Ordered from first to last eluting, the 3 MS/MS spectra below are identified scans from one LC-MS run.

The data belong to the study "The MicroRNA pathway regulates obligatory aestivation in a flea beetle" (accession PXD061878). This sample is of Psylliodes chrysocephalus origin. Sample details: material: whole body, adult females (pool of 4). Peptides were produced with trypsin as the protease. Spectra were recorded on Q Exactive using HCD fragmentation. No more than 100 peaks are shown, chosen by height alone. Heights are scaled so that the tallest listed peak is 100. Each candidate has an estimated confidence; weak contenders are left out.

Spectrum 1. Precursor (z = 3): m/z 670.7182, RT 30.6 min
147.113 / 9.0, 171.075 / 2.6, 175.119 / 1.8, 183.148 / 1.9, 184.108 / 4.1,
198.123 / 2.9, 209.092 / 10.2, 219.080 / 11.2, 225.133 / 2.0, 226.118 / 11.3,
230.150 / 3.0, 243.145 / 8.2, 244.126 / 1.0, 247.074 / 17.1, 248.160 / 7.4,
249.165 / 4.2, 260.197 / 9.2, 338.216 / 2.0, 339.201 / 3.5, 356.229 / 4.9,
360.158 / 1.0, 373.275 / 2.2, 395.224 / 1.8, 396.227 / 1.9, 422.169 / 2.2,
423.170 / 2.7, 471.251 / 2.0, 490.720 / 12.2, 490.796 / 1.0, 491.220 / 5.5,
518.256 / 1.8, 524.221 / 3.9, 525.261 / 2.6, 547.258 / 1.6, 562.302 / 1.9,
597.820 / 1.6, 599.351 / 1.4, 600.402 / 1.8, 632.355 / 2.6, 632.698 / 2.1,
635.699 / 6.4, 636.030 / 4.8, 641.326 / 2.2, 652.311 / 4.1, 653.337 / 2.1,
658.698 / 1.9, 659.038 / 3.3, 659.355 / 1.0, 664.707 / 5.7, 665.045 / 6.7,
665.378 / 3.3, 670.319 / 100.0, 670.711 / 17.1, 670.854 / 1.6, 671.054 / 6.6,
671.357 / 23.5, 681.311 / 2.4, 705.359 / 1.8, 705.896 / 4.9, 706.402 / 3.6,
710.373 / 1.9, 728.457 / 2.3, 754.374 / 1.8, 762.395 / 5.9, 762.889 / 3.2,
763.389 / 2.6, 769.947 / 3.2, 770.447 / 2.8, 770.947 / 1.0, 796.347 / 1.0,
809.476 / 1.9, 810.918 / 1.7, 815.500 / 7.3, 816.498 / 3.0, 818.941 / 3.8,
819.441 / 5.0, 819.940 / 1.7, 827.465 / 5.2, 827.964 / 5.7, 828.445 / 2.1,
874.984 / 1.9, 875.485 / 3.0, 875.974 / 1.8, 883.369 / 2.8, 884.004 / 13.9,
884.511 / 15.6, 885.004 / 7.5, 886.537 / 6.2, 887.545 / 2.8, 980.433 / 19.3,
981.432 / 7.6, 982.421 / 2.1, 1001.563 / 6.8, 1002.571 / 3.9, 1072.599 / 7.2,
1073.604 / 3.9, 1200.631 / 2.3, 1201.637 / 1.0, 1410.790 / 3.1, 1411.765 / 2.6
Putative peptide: NKLDKPLQADASQNLIIK via the M+1 peak
Certainty: 99%
Fragment assignments:
mz,ion
147.113,y1+
225.133,b2-H2O+
226.118,b2-NH3+
243.145,b2+
260.197,y2+
338.216,b3-H2O+
339.201,b3-NH3+
356.229,b3+
373.275,y3+
471.251,b4+
562.302,b10++
597.820,b11++
599.351,b5+
600.402,y5+
664.707,precursor-NH3+++
665.045,precursor-NH3+++ isotope
665.378,precursor-NH3+++ 2nd isotope
705.359,b13++
705.896,y13++
706.402,y13++ isotope
728.457,y6+
762.395,b14++
769.947,y14++
770.447,y14++ isotope
770.947,y14++ 2nd isotope
809.476,b7+
815.500,y7+
816.498,y7+ isotope
818.941,b15++
819.441,b15++ isotope
819.940,b15++ 2nd isotope
827.465,y15++
827.964,y15++ isotope
874.984,y16-H2O++
875.485,b16++
884.004,y16++
884.511,y16++ isotope
886.537,y8+
887.545,y8+ isotope
1001.563,y9+
1002.571,y9+ isotope
1072.599,y10+
1073.604,y10+ isotope
1410.790,y13+

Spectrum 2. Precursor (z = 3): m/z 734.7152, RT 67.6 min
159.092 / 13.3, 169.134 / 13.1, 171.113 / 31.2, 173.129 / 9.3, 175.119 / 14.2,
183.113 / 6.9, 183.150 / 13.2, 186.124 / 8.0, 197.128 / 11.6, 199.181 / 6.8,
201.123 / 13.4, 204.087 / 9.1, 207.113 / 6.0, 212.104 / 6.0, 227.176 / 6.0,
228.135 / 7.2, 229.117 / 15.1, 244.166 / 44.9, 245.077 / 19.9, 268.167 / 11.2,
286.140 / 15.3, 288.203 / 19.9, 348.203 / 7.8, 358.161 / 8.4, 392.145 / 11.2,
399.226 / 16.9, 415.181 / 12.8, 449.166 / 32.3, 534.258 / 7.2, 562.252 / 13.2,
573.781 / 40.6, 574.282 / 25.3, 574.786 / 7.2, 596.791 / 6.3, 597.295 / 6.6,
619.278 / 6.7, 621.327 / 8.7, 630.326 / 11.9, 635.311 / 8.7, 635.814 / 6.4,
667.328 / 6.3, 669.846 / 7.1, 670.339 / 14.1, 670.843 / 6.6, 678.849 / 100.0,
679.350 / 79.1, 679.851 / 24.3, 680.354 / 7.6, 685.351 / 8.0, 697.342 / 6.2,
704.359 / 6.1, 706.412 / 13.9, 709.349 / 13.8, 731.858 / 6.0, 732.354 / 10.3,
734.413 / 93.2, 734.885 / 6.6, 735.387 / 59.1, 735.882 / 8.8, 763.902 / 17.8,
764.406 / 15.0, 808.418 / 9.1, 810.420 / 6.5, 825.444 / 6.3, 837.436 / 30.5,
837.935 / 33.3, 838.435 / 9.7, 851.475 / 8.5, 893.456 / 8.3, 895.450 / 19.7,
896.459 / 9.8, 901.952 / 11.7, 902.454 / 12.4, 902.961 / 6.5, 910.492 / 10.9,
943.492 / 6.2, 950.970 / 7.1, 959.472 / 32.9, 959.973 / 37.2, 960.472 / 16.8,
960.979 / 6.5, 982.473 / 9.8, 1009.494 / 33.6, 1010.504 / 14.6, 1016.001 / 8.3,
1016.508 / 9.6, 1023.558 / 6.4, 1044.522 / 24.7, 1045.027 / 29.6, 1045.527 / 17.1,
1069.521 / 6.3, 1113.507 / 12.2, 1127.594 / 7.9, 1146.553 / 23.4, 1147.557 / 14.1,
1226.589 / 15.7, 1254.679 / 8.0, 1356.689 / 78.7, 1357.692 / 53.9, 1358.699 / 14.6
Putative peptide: IGIDEFGIPIHNSVYEELR via the M+1 peak
Certainty: 99%
Fragment assignments:
mz,ion
171.113,b2+
175.119,y1+
201.123,int. ID-CO
229.117,int. ID
245.077,int. DE
268.167,int. GIP
286.140,int. GID
288.203,y2+
348.203,int. PIH
358.161,int. IDE
392.145,int. DEF
399.226,b4+
415.181,int. GIDE
449.166,int. DEFG
573.781,y9++
574.282,y9++ isotope
574.786,y9++ 2nd isotope
630.326,y10++
669.846,y11-H2O++
670.339,y11-NH3++
670.843,y11-NH3++ isotope
678.849,y11++
679.350,y11++ isotope
679.851,y11++ 2nd isotope
680.354,y11++ 3rd isotope
704.359,a7+
709.349,y5+
732.354,b7+
763.902,y13++
764.406,y13++ isotope
808.418,y6+
837.436,y14++
837.935,y14++ isotope
838.435,y14++ 2nd isotope
895.450,y7+
896.459,y7+ isotope
901.952,y15++
902.454,y15++ isotope
902.961,y15++ 2nd isotope
959.472,y16++
959.973,y16++ isotope
960.472,y16++ 2nd isotope
960.979,y16++ 3rd isotope
1009.494,y8+
1010.504,y8+ isotope
1044.522,y18++
1045.027,y18++ isotope
1045.527,y18++ 2nd isotope
1146.553,y9+
1147.557,y9+ isotope
1356.689,y11+
1357.692,y11+ isotope
1358.699,y11+ 2nd isotope

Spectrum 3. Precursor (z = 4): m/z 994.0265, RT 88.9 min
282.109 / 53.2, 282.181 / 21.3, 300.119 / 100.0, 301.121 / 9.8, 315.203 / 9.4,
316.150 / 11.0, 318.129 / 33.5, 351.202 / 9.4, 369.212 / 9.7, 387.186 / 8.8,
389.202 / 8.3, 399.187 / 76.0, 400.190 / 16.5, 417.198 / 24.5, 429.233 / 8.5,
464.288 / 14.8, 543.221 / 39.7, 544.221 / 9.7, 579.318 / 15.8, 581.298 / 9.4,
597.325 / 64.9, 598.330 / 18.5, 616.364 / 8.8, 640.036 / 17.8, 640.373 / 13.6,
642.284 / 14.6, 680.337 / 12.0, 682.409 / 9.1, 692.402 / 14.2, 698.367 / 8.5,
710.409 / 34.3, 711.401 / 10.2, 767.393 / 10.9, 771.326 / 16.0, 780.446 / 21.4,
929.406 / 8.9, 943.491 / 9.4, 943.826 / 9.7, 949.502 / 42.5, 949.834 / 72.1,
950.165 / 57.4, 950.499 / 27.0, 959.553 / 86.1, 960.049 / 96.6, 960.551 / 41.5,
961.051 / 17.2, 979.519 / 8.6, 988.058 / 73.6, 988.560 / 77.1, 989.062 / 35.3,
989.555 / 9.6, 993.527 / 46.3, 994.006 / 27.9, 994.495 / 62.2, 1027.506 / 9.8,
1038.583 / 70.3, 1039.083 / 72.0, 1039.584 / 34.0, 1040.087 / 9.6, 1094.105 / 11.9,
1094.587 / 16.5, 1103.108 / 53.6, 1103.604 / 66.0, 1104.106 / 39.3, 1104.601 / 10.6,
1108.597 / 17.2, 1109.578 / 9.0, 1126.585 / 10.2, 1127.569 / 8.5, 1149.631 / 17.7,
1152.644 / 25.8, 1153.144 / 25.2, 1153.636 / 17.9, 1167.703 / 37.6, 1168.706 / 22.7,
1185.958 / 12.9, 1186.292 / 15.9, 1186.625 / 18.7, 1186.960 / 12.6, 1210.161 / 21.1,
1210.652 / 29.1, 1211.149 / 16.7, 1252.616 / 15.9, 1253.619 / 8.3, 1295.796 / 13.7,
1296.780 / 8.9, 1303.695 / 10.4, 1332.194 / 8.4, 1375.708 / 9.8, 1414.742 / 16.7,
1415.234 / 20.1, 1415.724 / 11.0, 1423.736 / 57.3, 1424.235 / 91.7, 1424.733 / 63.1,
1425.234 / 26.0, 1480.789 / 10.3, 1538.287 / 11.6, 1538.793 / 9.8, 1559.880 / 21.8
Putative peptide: DTTVPIASIDIPSGWDVETGPPEDAIKPDLLISLTAPK via the M+1 peak
Certainty: 99%
Fragment assignments:
mz,ion
282.181,int. PIA
300.119,b3-H2O+
301.121,b3-H2O+ isotope
315.203,y3+
316.150,int. SID
318.129,b3+
369.212,int. PIAS
387.186,int. ASID
389.202,a4+
399.187,b4-H2O+
400.190,b4-H2O+ isotope
417.198,b4+
429.233,int. SIDI
543.221,int. PSGWD
544.221,int. PSGWD isotope
597.325,int. PIASID
598.330,int. PIASID isotope
616.364,y6+
640.036,y18+++
640.373,y18+++ isotope
642.284,int. PSGWDV
698.367,b7+
767.393,b8-H2O+
949.502,y27+++
949.834,y27+++ isotope
950.165,y27+++ 2nd isotope
950.499,y27+++ 3rd isotope
959.553,y18++
960.049,y18++ isotope
960.551,y18++ 2nd isotope
961.051,y18++ 3rd isotope
988.058,y19++
988.560,y19++ isotope
989.062,y19++ 2nd isotope
1038.583,y20++
1039.083,y20++ isotope
1039.584,y20++ 2nd isotope
1040.087,y20++ 3rd isotope
1094.105,y21-H2O++
1094.587,y21-NH3++
1103.108,y21++
1103.604,y21++ isotope
1104.106,y21++ 2nd isotope
1104.601,y21++ 3rd isotope
1108.597,b11-H2O+
1126.585,b11+
1152.644,y22++
1153.144,y22++ isotope
1153.636,y22++ 2nd isotope
1167.703,y11+
1168.706,y11+ isotope
1185.958,y34+++
1186.292,y34+++ isotope
1186.625,y34+++ 2nd isotope
1186.960,y34+++ 3rd isotope
1210.161,y23++
1295.796,y12+
1414.742,y27-H2O++
1415.234,y27-H2O++ isotope
1415.724,y27-H2O++ 2nd isotope
1423.736,y27++
1424.235,y27++ isotope
1424.733,y27++ 2nd isotope
1425.234,y27++ 3rd isotope